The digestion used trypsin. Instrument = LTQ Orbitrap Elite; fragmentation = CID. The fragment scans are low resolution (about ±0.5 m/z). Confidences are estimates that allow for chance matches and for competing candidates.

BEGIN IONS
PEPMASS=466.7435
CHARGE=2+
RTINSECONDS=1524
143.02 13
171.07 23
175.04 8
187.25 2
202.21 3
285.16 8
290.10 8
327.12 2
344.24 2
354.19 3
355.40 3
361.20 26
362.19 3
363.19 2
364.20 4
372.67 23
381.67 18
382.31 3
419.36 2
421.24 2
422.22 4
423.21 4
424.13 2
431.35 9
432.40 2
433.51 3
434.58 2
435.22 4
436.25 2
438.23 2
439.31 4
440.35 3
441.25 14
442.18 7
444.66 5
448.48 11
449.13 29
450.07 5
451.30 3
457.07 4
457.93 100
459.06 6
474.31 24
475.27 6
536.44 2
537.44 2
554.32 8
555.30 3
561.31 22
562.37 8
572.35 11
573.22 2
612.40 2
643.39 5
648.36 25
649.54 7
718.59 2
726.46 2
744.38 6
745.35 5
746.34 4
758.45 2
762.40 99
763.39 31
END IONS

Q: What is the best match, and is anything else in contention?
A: AVNSSLADR (almost certain, 99%)

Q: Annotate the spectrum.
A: y1 175.04, y2 290.10, y3 361.20, y4 474.31, y5 561.31, y6 648.36, y7 762.40, y7^2 381.67, y8^2 431.35, b2 171.07, b3 285.16, b6 572.35, b7 643.39, y7-H2O 744.38, y7-H2O^2 372.67, b4-H2O 354.19, b5-H2O 441.25, b6-H2O 554.32, a2 143.02, precursor-H2O^2 457.93, y3 M+1 362.19, y4 M+1 475.27, y5 M+1 562.37, b6 M+1 573.22, y6 M+1 649.54, y7 M+1 763.39